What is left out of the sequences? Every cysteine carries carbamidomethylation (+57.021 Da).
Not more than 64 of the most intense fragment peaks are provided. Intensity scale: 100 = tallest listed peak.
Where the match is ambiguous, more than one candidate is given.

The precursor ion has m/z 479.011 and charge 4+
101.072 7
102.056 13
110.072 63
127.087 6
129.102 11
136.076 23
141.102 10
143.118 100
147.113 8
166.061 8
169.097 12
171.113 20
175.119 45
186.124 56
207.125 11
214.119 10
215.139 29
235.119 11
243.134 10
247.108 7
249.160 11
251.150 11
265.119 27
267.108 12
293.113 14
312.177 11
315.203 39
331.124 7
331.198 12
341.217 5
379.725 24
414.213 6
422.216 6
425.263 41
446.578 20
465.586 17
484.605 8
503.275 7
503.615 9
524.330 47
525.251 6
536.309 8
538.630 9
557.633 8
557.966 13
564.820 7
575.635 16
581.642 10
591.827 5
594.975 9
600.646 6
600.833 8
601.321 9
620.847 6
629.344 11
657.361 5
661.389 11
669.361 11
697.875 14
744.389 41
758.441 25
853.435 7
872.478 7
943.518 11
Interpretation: GLEYLHEKANPHVIHR
Confidence: 0.99
Share of listed intensity explained: 62%; Bonds covered: 13 of 15; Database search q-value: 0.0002; Order not fixed by the main ion series: G1-L2, Y4-L5
Ions assigned:
101.072 7 ?
102.056 13 E immonium
110.072 63 H immonium
127.087 6 ?
129.102 11 ?
136.076 23 Y immonium
141.102 10 ?
143.118 100 a2
147.113 8 ?
166.061 8 ?
169.097 12 ?
171.113 20 b2
175.119 45 y1
186.124 56 ?
207.125 11 int PH-CO
214.119 10 ?
215.139 29 int LE-CO
235.119 11 int PH
243.134 10 int LE
247.108 7 ?
249.160 11 ?
251.150 11 int LH
265.119 27 int EY-CO
267.108 12 int HE
293.113 14 int EY
312.177 11 y2
315.203 39 ?
331.124 7 ?
331.198 12 y5^2
341.217 5 ?
379.725 24 y6^2
414.213 6 int YLH
422.216 6 ?
425.263 41 y3
446.578 20 y11^3
465.586 17 ?
484.605 8 ?
503.275 7 ?
503.615 9 ?
524.330 47 y4
525.251 6 ?
536.309 8 y9^2
538.630 9 y13^3
557.633 8 ?
557.966 13 ?
564.820 7 ?
575.635 16 ?
581.642 10 y14^3
591.827 5 y10-H2O^2
594.975 9 ?
600.646 6 ?
600.833 8 y10^2
601.321 9 ?
620.847 6 ?
629.344 11 ?
657.361 5 ?
661.389 11 y5
669.361 11 y11^2
697.875 14 ?
744.389 41 ?
758.441 25 y6
853.435 7 ?
872.478 7 y7
943.518 11 y8

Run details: The proteins were cleaved with trypsin. Measured on Q Exactive HF (HCD).